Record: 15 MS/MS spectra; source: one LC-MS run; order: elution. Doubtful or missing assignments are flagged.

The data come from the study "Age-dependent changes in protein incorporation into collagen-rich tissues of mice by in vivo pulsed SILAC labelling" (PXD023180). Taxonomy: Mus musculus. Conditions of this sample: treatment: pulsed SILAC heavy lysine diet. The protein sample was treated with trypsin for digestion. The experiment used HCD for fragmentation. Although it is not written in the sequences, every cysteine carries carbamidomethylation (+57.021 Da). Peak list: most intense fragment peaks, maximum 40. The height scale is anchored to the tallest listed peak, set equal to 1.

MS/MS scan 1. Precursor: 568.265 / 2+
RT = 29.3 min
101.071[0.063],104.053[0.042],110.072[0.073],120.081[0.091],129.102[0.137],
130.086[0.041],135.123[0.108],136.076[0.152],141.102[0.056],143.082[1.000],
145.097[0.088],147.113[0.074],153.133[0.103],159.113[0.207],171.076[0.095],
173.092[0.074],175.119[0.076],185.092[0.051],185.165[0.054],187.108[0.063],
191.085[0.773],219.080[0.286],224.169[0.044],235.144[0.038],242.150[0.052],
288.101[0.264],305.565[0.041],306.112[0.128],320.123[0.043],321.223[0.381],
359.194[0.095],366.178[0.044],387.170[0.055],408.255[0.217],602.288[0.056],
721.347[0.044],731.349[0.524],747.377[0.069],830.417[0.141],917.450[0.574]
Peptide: SMSVYCSPAK[Label:13C(6)], probability 99%
Formula: C41[13C]6H76N12O16S2; Precursor neutral mass: 1134.515 Da; Order not fixed by the main ion series: S1-M2, Y5-C6
Explained peaks: 153.133: y1; 224.169: y2; 321.223: y3; 408.255: y4; 731.349: y6; 366.178: y6^2; 830.417: y7; 917.450: y8; 219.080: b2; 306.112: b3; 135.123: y1-18; 288.101: b3-18; 387.170: b4-18; 191.085: a2; 159.113: int SV-28; 185.092: int SP; 187.108: int SV; 104.053: Imm-M; 136.076: Imm-Y

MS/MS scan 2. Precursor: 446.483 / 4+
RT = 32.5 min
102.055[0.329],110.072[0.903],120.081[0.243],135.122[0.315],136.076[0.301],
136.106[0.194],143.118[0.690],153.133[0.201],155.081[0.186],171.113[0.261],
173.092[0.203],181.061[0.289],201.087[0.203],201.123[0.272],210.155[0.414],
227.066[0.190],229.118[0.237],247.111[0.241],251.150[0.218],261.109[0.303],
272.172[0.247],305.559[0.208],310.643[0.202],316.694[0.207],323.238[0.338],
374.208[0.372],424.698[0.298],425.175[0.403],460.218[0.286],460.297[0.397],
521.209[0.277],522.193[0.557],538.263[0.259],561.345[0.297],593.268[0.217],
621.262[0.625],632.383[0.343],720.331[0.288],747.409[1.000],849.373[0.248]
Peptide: QDGTHVVEAVDATHIGK[Label:13C(6)], probability 90%
Formula: C69[13C]6H121N23O27; Precursor neutral mass: 1781.903 Da; Order not fixed by the main ion series: Q1-V10
Explained peaks: 153.133: y1; 210.155: y2; 323.238: y3; 460.297: y4; 561.345: y5; 632.383: y6; 316.694: y6^2; 747.409: y7; 374.208: y7^2; 135.122: y1-18; 136.106: y1-17; 272.172: y5-18^2; 227.066: b2-17; 521.209: b5-18; 522.193: b5-17; 261.109: b5-18^2; 621.262: b6-17; 310.643: b6-18^2; 720.331: b7-17; 849.373: b8-17; 424.698: b8-18^2; 460.218: b9-18^2; 143.118: int AV-28; 155.081: int AT-18; 171.113: int AV; 173.092: int AT; 201.087: int EA; 201.123: int VE-28; 229.118: int VE; 251.150: int HI; 425.175: int DATH; 102.055: Imm-E; 110.072: Imm-H

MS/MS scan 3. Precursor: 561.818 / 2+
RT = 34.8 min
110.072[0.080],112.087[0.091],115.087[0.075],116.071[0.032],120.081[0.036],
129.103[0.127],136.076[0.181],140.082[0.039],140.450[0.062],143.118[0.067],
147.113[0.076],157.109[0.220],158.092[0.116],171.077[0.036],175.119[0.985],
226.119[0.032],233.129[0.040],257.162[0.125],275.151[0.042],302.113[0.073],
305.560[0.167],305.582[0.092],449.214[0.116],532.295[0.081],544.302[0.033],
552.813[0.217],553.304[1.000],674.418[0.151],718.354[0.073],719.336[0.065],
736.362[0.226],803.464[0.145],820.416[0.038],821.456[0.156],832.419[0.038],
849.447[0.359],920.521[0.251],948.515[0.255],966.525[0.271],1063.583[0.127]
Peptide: RYEISSLVR, probability 99%
Formula: C49H83N15O15; Precursor neutral mass: 1121.621 Da; Order not fixed by the main ion series: I4-S6
Explained peaks: 175.119: y1; 674.418: y6; 803.464: y7; 966.525: y8; 449.214: b3; 736.362: b6; 849.447: b7; 948.515: b8; 157.109: y1-18; 158.092: y1-17; 257.162: y2-17; 718.354: b6-18; 719.336: b6-17; 832.419: b7-17; 821.456: a7; 920.521: a8; 552.813: precursor-18^2; 553.304: precursor-17^2; 112.087: Imm-R-17; 136.076: Imm-Y

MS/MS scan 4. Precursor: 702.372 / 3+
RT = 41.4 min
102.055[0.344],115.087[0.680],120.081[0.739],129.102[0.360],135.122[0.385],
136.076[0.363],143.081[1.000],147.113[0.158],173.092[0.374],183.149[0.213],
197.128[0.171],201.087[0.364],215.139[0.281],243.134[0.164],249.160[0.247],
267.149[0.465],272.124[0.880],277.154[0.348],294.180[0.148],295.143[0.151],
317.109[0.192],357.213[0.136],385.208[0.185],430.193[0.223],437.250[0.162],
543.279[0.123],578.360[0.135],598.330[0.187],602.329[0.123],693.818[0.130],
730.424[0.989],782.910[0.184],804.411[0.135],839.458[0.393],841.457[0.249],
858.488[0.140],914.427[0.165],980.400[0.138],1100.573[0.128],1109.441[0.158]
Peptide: AAEILSDNIYR[Deamidated]QPPNKFK, probability 35%; or anything else, probability 65%
Precursor neutral mass: 2104.094 Da
Explained peaks: 147.113: y1; 294.180: y2; 730.424: y6; 858.488: y7; 804.411: y13^2; 143.081: b2; 272.124: b3; 385.208: b4; 129.102: y1-18; 277.154: y2-17; 841.457: y7-17; 115.087: a2; 357.213: a4; 173.092: int AE-28; 201.087: int AE; 215.139: int EI-28; 243.134: int EI; 317.109: int SDN; 430.193: int LSDN; 437.250: int PPNK; 102.055: Imm-E; 120.081: Imm-F; 136.076: Imm-Y

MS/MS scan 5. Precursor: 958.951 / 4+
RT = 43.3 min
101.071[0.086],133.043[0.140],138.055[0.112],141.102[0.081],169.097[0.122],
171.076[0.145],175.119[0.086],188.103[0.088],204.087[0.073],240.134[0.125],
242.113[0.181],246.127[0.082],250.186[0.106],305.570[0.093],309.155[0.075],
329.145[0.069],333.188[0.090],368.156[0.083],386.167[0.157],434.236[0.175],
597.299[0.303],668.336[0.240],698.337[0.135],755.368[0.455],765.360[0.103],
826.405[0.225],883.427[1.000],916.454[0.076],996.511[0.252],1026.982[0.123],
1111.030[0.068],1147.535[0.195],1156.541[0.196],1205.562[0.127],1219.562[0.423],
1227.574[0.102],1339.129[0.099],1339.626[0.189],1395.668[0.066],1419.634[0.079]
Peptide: GSP[Oxidation]GAP[Oxidation]GEAGRP[Oxidation]GRP[Oxidation]GPVGLP[Oxidation]GFCEPAACLGASAYTSAR, probability 30%; or anything else, probability 70%
Precursor neutral mass: 3831.775 Da
Explained peaks: 175.119: y1; 333.188: y3; 434.236: y4; 597.299: y5; 668.336: y6; 755.368: y7; 826.405: y8; 883.427: y9; 996.511: y10; 1156.541: y11; 1227.574: y12; 1395.668: y14; 698.337: y14^2; 386.167: b5; 916.454: b20^2; 1219.562: b25^2; 1339.129: b28^2; 368.156: b5-18; 141.102: int PA-28; 169.097: int PA; 171.076: int P[Oxidation]G; 240.134: int PAA; 242.113: int P[Oxidation]GA; 329.145: int SP[Oxidation]GA; 133.043: Imm-C(cam); 1339.626: b28^2 isotope

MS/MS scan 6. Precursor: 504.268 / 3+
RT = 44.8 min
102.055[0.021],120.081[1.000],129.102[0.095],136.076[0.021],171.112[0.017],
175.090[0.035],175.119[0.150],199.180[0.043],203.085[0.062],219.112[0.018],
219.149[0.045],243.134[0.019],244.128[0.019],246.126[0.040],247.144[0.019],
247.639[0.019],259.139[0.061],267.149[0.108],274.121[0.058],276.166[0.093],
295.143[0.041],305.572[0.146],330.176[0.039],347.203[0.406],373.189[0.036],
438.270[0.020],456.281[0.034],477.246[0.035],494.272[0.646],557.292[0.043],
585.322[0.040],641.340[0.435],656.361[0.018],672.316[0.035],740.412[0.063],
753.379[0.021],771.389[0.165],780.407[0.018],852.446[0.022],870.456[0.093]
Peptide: VDKLEGEVFFATR, probability 99%
Formula: C69H107N17O21; Precursor neutral mass: 1509.782 Da; Order not fixed by the main ion series: V1-L4, G6-E7
Explained peaks: 175.119: y1; 276.166: y2; 347.203: y3; 494.272: y4; 247.639: y4^2; 641.340: y5; 740.412: y6; 456.281: b4; 585.322: b5; 771.389: b7; 870.456: b8; 259.139: y2-17; 330.176: y3-17; 477.246: y4-17; 438.270: b4-18; 753.379: b7-18; 852.446: b8-18; 219.112: int FA; 219.149: int VF-28; 243.134: int LE; 244.128: int DK; 247.144: int VF; 267.149: int FF-28; 295.143: int FF; 102.055: Imm-E; 120.081: Imm-F

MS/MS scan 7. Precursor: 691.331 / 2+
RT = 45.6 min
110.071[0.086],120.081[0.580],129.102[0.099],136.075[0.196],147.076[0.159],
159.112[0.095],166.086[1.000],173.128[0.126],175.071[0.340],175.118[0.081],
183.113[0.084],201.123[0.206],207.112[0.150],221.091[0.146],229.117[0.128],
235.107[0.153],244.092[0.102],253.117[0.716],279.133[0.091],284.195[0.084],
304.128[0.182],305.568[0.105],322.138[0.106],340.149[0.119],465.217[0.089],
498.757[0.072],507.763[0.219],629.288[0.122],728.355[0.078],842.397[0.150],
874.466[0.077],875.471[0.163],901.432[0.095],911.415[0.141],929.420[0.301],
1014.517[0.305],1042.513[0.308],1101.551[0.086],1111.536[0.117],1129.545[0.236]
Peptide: LDDERVNSLSSF, probability 99%
Formula: C58H92N16O23; Precursor neutral mass: 1380.647 Da; Order not fixed by the main ion series: L1-D2, D3-R5
Explained peaks: 166.086: y1; 253.117: y2; 340.149: y3; 229.117: b2; 629.288: b5; 728.355: b6; 842.397: b7; 929.420: b8; 465.217: b8^2; 1042.513: b9; 1129.545: b10; 235.107: y2-18; 322.138: y3-18; 911.415: b8-18; 1111.536: b10-18; 201.123: a2; 901.432: a8; 1014.517: a9; 1101.551: a10; 147.076: int SS-28; 175.071: int SS; 120.081: Imm-F

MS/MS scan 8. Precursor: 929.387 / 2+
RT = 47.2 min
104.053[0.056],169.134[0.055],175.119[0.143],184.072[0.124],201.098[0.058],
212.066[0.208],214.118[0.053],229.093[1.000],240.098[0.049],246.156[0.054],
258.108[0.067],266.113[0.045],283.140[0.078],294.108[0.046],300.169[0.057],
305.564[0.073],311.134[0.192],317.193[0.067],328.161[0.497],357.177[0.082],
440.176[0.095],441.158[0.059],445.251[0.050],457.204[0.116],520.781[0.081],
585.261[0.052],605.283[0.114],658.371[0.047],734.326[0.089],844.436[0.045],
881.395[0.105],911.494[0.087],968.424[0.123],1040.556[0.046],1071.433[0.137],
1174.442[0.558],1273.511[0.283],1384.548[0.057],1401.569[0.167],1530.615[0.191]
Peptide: NVEQVCCSFECQAAR, probability 99%
Formula: C73H116N24O27S3; Precursor neutral mass: 1856.759 Da; Order not fixed by the main ion series: N1-V2, E3-C7
Explained peaks: 175.119: y1; 246.156: y2; 317.193: y3; 445.251: y4; 605.283: y5; 734.326: y6; 881.395: y7; 968.424: y8; 214.118: b2; 300.169: y3-17

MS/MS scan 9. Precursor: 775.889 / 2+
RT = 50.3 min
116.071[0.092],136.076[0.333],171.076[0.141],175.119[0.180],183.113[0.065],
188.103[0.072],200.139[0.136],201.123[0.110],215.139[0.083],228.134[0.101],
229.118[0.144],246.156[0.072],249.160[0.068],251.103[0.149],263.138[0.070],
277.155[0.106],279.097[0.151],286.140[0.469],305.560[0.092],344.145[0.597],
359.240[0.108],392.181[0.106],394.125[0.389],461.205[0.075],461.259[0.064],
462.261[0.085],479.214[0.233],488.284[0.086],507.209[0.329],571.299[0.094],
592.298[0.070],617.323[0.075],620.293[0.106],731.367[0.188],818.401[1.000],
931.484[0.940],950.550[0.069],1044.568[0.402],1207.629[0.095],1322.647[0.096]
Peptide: IDDYLLSNEELAR, probability 99%
Formula: C67H107N17O25; Precursor neutral mass: 1549.763 Da; Order not fixed by the main ion series: I1-D2
Explained peaks: 175.119: y1; 246.156: y2; 359.240: y3; 488.284: y4; 617.323: y5; 731.367: y6; 818.401: y7; 931.484: y8; 1044.568: y9; 1207.629: y10; 1322.647: y11; 229.118: b2; 344.145: b3; 507.209: b4; 620.293: b5; 201.123: a2; 479.214: a4; 592.298: a5; 249.160: int YL-28; 251.103: int DY-28; 277.155: int YL; 279.097: int DY; 392.181: int DYL; 394.125: int DDY; 136.076: Imm-Y

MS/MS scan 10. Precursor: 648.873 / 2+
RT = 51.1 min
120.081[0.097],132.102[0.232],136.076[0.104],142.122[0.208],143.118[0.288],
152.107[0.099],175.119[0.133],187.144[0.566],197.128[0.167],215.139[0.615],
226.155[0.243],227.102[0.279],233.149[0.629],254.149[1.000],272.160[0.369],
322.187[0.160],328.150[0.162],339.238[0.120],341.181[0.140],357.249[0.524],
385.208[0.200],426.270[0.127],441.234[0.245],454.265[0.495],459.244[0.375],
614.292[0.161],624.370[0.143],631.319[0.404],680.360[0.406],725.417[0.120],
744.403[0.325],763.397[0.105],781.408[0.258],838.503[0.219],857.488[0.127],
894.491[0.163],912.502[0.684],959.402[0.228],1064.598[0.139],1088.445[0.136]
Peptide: LTGIPKDLPETL, probability 99%
Formula: C59H101N13O19; Precursor neutral mass: 1295.731 Da; Order not fixed by the main ion series: L1-T2, P5-D7, P9-E10
Explained peaks: 132.102: y1; 233.149: y2; 459.244: y4; 912.502: y8; 215.139: b2; 272.160: b3; 725.417: b7; 838.503: b8; 1064.598: b10; 441.234: y4-18; 894.491: y8-18; 197.128: b2-18; 254.149: b3-18; 187.144: a2; 226.155: int PK; 227.102: int PE; 328.150: int PET; 339.238: int IPK; 341.181: int PKD; 454.265: int IPKD; 680.360: int PKDLPE

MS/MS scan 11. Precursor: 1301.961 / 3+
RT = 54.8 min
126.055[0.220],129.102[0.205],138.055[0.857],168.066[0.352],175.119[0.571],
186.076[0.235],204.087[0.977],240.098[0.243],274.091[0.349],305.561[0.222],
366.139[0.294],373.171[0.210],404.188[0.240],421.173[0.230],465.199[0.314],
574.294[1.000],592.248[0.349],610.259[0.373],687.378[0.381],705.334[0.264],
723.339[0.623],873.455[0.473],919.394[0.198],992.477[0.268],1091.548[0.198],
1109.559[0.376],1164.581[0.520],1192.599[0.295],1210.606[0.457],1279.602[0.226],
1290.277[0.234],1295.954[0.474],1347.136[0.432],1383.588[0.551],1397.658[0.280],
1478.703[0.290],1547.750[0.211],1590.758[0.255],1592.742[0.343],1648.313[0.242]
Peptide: EQQSHLSSIVTPEEQEFVNKNAQDYQWIGLNDR isolated at M+1, probability 90%
Formula: C169H256N48O59; Precursor neutral mass: 3902.861 Da (M+1 peak); Order not fixed by the main ion series: E1-H5, S7-V10, P12-K20, A22-Q23, Y25-Q26, G29-L30, N31-D32
Explained peaks: 175.119: y1; 404.188: y3; 574.294: y5; 687.378: y6; 873.455: y7; 1164.581: y9; 1279.602: y10; 1478.703: y12; 1592.742: y13; 1347.136: y22^2; 1397.658: y23^2; 1590.758: y27^2; 610.259: b5; 723.339: b6; 1109.559: b10; 1210.606: b11; 240.098: b2-18; 592.248: b5-18; 705.334: b6-18; 992.477: b9-18; 1091.548: b10-18; 1192.599: b11-18; 1295.954: precursor-17^3

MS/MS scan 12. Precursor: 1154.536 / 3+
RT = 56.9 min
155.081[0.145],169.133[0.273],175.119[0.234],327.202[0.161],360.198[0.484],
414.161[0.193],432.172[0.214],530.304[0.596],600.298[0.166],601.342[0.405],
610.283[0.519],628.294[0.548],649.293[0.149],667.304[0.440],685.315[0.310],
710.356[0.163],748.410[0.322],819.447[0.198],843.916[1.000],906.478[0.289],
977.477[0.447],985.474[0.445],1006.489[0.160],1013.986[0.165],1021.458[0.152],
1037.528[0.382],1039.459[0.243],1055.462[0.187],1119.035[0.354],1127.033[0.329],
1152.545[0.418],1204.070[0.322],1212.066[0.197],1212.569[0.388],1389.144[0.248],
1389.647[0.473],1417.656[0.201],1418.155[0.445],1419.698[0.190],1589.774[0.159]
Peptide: SGETGPVGPP[Oxidation]GSP[Oxidation]GP[Oxidation]P[Oxidation]GP[Oxidation]P[Oxidation]GPP[Oxidation]GPGIDMSAFAGLGQR, probability 40%; or anything else, probability 60%
Precursor neutral mass: 3460.586 Da
Explained peaks: 175.119: y1; 360.198: y3; 530.304: y5; 601.342: y6; 748.410: y7; 819.447: y8; 906.478: y9; 1037.528: y10; 1152.545: y11; 1419.698: y14; 710.356: y14^2; 1589.774: y16; 843.916: y17^2; 985.474: y20^2; 1013.986: y21^2; 1127.033: y23^2; 1212.066: y25^2; 1389.144: y29^2; 1417.656: y30^2; 432.172: b5; 628.294: b7; 685.315: b8; 1039.459: b12; 414.161: b5-18; 610.283: b7-18; 667.304: b8-18; 1021.458: b12-18; 600.298: a7; 155.081: int GP; 1212.569: y25^2 isotope; 1389.647: y29^2 isotope; 1418.155: y30^2 isotope

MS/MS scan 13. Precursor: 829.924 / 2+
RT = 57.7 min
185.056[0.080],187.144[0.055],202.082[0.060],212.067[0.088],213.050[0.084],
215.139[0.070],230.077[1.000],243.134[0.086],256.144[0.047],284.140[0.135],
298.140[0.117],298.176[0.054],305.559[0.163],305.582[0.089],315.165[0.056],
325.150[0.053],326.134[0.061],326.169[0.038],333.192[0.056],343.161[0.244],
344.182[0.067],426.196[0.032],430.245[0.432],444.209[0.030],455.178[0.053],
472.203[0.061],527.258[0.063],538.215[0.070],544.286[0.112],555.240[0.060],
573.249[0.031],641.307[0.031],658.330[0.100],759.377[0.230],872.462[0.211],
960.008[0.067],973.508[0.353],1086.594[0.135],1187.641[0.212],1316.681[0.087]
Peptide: DNLETLTLTNNPWK, probability 99%
Formula: C73H115N19O25; Precursor neutral mass: 1657.833 Da; Order not fixed by the main ion series: D1-N2, W13-K14
Explained peaks: 333.192: y2; 430.245: y3; 544.286: y4; 658.330: y5; 759.377: y6; 872.462: y7; 973.508: y8; 1086.594: y9; 1187.641: y10; 1316.681: y11; 230.077: b2; 343.161: b3; 472.203: b4; 573.249: b5; 527.258: y4-17; 641.307: y5-17; 212.067: b2-18; 213.050: b2-17; 325.150: b3-18; 326.134: b3-17; 455.178: b4-17; 555.240: b5-18; 202.082: a2; 315.165: a3; 444.209: a4; 187.144: int TL-28; 215.139: int TL; 243.134: int LE; 256.144: int PW-28; 284.140: int PW; 326.169: int LET-18; 344.182: int LET

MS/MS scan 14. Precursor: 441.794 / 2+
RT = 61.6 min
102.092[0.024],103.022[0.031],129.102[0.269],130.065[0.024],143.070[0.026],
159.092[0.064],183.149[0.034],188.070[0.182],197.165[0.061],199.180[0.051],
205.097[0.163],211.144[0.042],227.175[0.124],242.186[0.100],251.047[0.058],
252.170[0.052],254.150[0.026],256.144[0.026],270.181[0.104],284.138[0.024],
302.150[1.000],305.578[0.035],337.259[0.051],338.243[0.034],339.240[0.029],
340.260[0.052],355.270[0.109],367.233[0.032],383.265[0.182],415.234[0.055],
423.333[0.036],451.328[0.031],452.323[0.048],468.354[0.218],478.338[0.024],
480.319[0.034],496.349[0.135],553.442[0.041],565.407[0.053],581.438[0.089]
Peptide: LKLLLPW, probability 98%
Formula: C46H75N9O8; Precursor neutral mass: 881.573 Da; Order not fixed by the main ion series: L1-K2
Explained peaks: 205.097: y1; 302.150: y2; 415.234: y3; 242.186: b2; 355.270: b3; 468.354: b4; 581.438: b5; 284.138: y2-18; 337.259: b3-18; 338.243: b3-17; 451.328: b4-17; 553.442: a5; 183.149: int LP-28; 199.180: int LL-28; 211.144: int LP; 227.175: int LL; 340.260: int LLL; 159.092: Imm-W

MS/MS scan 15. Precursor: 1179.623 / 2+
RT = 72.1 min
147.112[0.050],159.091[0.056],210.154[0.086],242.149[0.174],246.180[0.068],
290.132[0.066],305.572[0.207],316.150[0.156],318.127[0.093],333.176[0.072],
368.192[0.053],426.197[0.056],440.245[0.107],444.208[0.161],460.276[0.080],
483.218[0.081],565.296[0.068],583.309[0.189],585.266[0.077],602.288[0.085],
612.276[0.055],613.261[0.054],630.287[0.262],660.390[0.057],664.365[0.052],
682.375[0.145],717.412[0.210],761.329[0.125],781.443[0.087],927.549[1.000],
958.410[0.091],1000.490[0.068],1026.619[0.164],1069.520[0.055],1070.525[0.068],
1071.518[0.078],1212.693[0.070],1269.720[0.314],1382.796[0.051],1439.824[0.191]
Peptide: SDLQWMRGIGWVPIGSLDVVK isolated at M+2, probability 90%
Formula: C108H170N28O29S; Precursor neutral mass: 2357.231 Da (M+2 peak); Order not fixed by the main ion series: S1-L3, P13-I14, S16-L17, D18-V19
Explained peaks: 147.112: y1; 246.180: y2; 460.276: y4; 660.390: y6; 717.412: y7; 927.549: y9; 1026.619: y10; 1212.693: y11; 1269.720: y12; 1382.796: y13; 1439.824: y14; 316.150: b3; 444.208: b4; 630.287: b5; 761.329: b6; 426.197: b4-18; 612.276: b5-18; 613.261: b5-17; 1069.520: b9-18; 602.288: a5; 242.149: int LQ; 290.132: int WM-28; 318.127: int WM; 583.309: int PIGSLD; 159.091: Imm-W; 1070.525: b9-18 isotope